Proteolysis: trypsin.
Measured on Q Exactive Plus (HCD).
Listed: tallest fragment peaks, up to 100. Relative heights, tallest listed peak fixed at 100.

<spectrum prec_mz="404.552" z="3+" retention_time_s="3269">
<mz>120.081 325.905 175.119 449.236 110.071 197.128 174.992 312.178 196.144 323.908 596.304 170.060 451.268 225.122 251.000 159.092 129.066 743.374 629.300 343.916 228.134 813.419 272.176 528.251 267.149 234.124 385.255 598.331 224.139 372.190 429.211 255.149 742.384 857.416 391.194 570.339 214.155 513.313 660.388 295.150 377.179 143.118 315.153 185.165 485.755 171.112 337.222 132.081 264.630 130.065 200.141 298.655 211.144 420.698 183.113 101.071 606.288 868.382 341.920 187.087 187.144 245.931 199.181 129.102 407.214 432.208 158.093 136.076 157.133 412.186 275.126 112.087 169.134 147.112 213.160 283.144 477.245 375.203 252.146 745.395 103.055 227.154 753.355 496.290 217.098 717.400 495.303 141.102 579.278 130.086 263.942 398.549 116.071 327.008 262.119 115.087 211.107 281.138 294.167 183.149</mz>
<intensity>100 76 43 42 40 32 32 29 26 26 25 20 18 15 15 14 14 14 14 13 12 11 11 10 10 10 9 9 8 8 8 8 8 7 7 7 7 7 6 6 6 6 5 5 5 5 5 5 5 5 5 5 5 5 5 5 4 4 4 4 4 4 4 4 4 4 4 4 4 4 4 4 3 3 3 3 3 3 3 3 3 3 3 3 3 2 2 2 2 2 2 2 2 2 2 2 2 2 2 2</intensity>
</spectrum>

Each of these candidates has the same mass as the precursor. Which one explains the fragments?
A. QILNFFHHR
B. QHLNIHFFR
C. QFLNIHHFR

(A)

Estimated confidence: firm, 99%
Ions assigned: 101.071 -> a1, 110.071 -> imm. H, 112.087 -> imm. R-NH3, 120.081 -> imm. F, 158.093 -> y1-NH3, 175.119 -> y1, 200.141 -> internal-LN-CO, 214.155 -> a2, 224.139 -> b2-H2O, 225.122 -> y3²⁺, 228.134 -> internal-LN, 234.124 -> internal-NF-CO, 262.119 -> internal-NF, 275.126 -> internal-HH, 294.167 -> y2-H2O, 295.150 -> y2-NH3, 298.655 -> y4²⁺, 312.178 -> y2, 337.222 -> b3-H2O, 372.190 -> y5²⁺, 375.203 -> internal-LNF, 398.549 -> parent-H2O³⁺, 420.698 -> y6-NH3²⁺, 429.211 -> y6²⁺, 432.208 -> y3-NH3, 449.236 -> y3, 451.268 -> b4-H2O, 477.245 -> y7-NH3²⁺, 485.755 -> y7²⁺, 579.278 -> y4-NH3, 596.304 -> y4, 598.331 -> b5-H2O, 743.374 -> y5, 857.416 -> y6
Likely also present: WIVALTHSER [z=3] - 391.194 -> y3, 528.251 -> y4, 629.300 -> y5, 742.384 -> y6, 813.419 -> y7